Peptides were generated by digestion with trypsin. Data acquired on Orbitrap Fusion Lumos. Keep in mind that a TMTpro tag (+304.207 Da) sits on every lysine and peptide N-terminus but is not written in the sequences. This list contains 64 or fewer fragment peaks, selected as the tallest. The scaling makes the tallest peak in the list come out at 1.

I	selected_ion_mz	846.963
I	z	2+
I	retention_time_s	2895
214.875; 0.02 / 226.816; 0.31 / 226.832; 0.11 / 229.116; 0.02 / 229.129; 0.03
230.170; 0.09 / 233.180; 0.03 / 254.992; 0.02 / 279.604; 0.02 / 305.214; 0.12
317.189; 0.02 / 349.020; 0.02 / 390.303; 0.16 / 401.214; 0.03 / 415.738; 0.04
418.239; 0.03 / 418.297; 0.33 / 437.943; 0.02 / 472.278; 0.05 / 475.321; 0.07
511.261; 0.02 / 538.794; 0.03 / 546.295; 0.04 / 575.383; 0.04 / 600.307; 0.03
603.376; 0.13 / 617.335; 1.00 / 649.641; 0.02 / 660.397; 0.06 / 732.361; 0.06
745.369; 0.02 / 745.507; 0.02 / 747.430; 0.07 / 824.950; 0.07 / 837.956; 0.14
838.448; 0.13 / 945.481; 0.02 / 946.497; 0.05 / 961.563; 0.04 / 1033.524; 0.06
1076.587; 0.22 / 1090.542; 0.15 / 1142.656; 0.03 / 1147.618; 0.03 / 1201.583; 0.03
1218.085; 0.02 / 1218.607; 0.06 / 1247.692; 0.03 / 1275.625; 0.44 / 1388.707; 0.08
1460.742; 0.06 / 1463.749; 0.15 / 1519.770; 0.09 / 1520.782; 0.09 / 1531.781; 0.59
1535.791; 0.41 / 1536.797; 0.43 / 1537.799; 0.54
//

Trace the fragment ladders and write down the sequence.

Precursor m/z 846.963, charge 2+, neutral mass 1691.911 Da.

Starting from water plus a proton (19.018), the y series reads from the C-terminus:
y? 317.189: +298.171 = a gap that this step does not resolve
y? 418.239: +101.050 = T
y? 546.295: +128.056 = Q
y? 617.335: +71.040 = A
y? 732.361: +115.026 = D
y? 946.497: +214.136 = tentatively L/I + T, order unknown
y? 1033.524: +87.027 = S
y? 1090.542: +57.018 = G
y? 1218.607: +128.065 = Q
y? 1275.625: +57.018 = G
What remains between the final y ion and the whole peptide (MH+)? 417.29 = L/I with the terminal +304.21

b-ion series, N-terminus onward, starting at 1.007 (a proton):
b1 418.297: +417.290 = L/I with the terminal +304.21
b2 475.321: +57.024 = G
b3 603.376: +128.055 = Q
b4 660.397: +57.021 = G
b5 747.430: +87.033 = S
b7 961.563: +214.133 = tentatively L/I + T, order unknown
b8 1076.587: +115.024 = D
b9 1147.618: +71.031 = A

The steps fix LGQGS[214.133 Da]DAQT[298.171 Da], where a mass stands for residues that they leave open. Mass does not tell L from I, so L stands for either.

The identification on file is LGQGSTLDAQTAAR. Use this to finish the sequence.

TL accounts for the 214.133 gap (calc. 214.132).
AAR accounts for the 298.171 gap (calc. 298.175).
The peptide's calculated mass is 1691.913 Da.

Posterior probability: 99%
Peak labels:
229.116  LD internal
229.129  y2-NH3
305.214  whole tag
317.189  y3
390.303  a1
401.214  y4-NH3
418.239  y4
418.297  b1
475.321  b2
546.295  y5
575.383  a3
600.307  y6-NH3
603.376  b3
617.335  y6
660.397  b4
732.361  y7
747.430  b5
837.956  precursor-H2O(2+)
838.448  precursor-NH3(2+)
946.497  y9
961.563  b7
1033.524  y10
1076.587  b8
1090.542  y11
1147.618  b9
1201.583  y12-NH3
1218.607  y12
1275.625  y13